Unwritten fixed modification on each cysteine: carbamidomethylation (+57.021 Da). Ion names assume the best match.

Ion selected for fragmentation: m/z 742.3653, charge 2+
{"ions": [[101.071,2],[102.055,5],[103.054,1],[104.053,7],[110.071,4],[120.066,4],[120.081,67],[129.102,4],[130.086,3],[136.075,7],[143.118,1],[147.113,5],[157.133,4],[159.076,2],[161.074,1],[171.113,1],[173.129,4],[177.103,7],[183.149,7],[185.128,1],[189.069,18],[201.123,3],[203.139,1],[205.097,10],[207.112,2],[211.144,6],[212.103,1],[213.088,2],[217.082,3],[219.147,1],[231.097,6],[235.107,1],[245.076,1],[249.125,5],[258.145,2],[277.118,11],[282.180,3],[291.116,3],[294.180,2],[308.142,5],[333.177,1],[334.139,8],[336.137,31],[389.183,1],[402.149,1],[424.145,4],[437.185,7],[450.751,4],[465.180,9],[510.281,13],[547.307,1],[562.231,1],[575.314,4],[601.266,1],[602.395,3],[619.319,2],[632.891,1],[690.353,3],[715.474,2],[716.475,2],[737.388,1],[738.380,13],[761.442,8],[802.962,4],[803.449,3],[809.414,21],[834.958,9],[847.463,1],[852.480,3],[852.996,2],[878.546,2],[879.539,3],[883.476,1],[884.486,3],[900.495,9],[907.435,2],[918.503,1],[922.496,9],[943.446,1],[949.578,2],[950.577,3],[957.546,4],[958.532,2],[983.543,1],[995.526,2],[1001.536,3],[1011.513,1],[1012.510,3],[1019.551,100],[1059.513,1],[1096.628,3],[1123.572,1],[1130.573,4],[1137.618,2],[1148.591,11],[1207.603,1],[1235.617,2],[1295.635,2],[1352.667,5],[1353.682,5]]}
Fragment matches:
m/z 1019.551: y9
m/z 120.081: immonium F
m/z 336.137: b3
m/z 809.414: y7
m/z 189.069: b2
m/z 738.380: y6
m/z 510.281: y9^2+
m/z 277.118: int(FE)
m/z 1148.591: y10
m/z 205.097: int(GF)
m/z 922.496: y8
m/z 465.180: b4
m/z 334.139: int(GFE)
m/z 183.149: int(PL-28)
m/z 104.053: immonium M
m/z 136.075: immonium Y
m/z 177.103: int(GF-28)
m/z 437.185: a4
m/z 231.097: y2-18
m/z 211.144: int(PL)
m/z 308.142: a3
m/z 102.055: y1-18
m/z 249.125: int(FE-28)
m/z 157.133: int(LA-28)
m/z 1130.573: y10-18
m/z 120.066: y1
m/z 575.314: y5
m/z 282.180: int(PLA)
m/z 1001.536: y9-18
m/z 207.112: int(AY-28)
m/z 1235.617: b11
m/z 171.113: int(GL)
m/z 161.074: a2
m/z 562.231: b5
m/z 235.107: int(AY)
m/z 143.118: int(GL-28)
m/z 185.128: int(LA)
Peptide: MGFEPLAYRGLET
Reliability: 99%
Also possible: none found
Calculated mass: 1482.7177 Da | Precursor error: -1.1 ppm | Backbone bonds with an ion: 9 of 12 | From protein: 4-hydroxyphenylpyruvate dioxygenase (HPD, P32754) | Position in protein: 40-52 | Organism: Homo sapiens
Probable second peptide in the scan: DEATRTPATEEAAYLVSRLK (3+, m/z 741.05): y1 147.113, b2 245.076, y5 602.395, y7 878.546, b9 943.446, y8 949.578

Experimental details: The sample derives from Homo sapiens. Conditions of this sample: method: Q Exactive, LC-MS/MS. Ion dissociation was performed by HCD.